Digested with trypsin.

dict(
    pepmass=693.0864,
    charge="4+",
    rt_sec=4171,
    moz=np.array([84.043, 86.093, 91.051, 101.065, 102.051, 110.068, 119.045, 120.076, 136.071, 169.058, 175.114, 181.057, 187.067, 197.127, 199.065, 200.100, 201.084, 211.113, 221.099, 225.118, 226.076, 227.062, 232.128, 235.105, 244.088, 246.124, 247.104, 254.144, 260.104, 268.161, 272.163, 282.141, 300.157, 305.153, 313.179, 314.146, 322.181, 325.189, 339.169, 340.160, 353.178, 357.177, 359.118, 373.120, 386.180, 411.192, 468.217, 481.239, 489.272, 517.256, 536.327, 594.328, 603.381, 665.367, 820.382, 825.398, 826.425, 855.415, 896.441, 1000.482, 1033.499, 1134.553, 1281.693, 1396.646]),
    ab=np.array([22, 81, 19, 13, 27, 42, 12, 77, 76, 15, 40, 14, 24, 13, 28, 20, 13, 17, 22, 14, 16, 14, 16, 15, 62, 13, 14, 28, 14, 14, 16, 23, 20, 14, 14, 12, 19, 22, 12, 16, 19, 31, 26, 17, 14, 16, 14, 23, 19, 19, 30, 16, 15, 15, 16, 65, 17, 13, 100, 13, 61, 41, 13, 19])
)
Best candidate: EGLAQLDQYINENFTHAC[+57.0215]ETIFR
Reliability: high, 99%
Modified residues: carbamidomethylation on C18
Error: +10.8 ppm
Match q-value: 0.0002
Neutral mass: 2768.316 Da
What each peak is:
896.441 y7
825.398 y6
1033.499 y8
1134.553 y9
175.114 y1
357.177 internal-QLD
536.327 y4
102.051 a1
187.067 b2
282.141 b3-H2O
481.239 b5-H2O
84.043 imm. E-H2O
300.157 b3
353.178 b4-H2O
322.181 y2
517.256 y8++
272.163 a3
594.328 b6-H2O
169.058 b2-H2O
665.367 y5
386.180 internal-FTH
305.153 y2-NH3
855.415 b8
1000.482 b9-H2O